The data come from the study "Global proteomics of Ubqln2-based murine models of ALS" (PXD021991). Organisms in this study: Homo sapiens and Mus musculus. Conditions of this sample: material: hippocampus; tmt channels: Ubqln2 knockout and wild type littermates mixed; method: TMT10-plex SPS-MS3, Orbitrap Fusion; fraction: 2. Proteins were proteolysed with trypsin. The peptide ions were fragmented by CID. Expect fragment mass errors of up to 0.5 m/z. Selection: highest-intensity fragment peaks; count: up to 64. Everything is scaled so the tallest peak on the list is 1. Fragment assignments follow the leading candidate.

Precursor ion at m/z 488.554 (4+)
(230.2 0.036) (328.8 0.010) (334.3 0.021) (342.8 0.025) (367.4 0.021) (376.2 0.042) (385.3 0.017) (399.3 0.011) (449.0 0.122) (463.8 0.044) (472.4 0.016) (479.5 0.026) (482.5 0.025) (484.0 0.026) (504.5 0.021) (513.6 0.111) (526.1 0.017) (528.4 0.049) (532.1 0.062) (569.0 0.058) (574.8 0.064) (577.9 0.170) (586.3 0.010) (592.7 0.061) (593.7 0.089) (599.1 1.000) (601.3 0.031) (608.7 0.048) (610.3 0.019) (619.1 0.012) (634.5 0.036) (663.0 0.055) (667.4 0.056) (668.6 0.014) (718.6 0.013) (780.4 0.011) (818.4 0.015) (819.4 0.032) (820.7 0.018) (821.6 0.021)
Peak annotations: 376.2: y1 | 367.4: y2²⁺ | 449.0: y3²⁺ | 513.6: y4²⁺ | 577.9: y5²⁺ | 634.5: y6²⁺ | 663.0: y7²⁺ | 342.8: b4²⁺ | 463.8: b6²⁺ | 528.4: b7²⁺ | 667.4: b4-NH3 | 599.1: a3
Proposed peptides:
1. [TMT6plex]-RIQGIEEYK[TMT6plex]K[TMT6plex] (99%)
Formula: C80[13C]12H154N19[15N]3O23
Calculated mass: 1950.1871 Da
Intensity explained: 68%
Backbone bonds with an ion: 7 of 9
Observed mass: 1950.187 Da
Stretches of unproven order: R1-Q3